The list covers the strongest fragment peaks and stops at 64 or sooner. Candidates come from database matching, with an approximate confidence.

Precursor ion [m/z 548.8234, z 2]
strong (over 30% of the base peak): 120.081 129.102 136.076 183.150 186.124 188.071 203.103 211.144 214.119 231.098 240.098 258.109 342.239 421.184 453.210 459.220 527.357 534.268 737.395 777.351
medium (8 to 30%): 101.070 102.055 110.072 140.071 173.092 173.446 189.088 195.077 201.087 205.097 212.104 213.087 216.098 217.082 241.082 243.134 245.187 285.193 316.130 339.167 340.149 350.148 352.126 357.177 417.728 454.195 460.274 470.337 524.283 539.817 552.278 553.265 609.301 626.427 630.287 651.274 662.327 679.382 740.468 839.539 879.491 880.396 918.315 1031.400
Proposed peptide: QEVNVGKPLI
Match confidence: 0.99
Could also be: none found
PTMs: none; Elemental formula: C49H85N13O15; Calculated mass: 1095.6288 Da; Precursor mass error: +3.1 ppm; Matched intensity: 39%; Bond coverage: 7 of 9; Protein: Mucosa-associated lymphoid tissue lymphoma translocation protein 1 (MALT1, Q9UDY8); Location: 703-712; Order taken from the database: Q1-E2
Fragment matches: a1 (101.070); immonium E (102.055); b2-H2O (240.098); b2-NH3 (241.082); y2 (245.187); b2 (258.109); int(VGK) (285.193); b3-H2O (339.167); b3-NH3 (340.149); y3 (342.239); b3 (357.177); b8-H2O 2+ (417.728); b4-H2O (453.210); b4-NH3 (454.195); y4 (470.337); y5 (527.357); precursor-H2O 2+ (539.817); b5-H2O (552.278); b5-NH3 (553.265); b6-H2O (609.301); y6 (626.427); b7-H2O (737.395); y7 (740.468); y8 (839.539)

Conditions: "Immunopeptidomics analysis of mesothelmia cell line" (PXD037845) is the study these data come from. Species sampled: Homo sapiens. The workflow contained no protease digestion step. Instrument of acquisition: Orbitrap Fusion.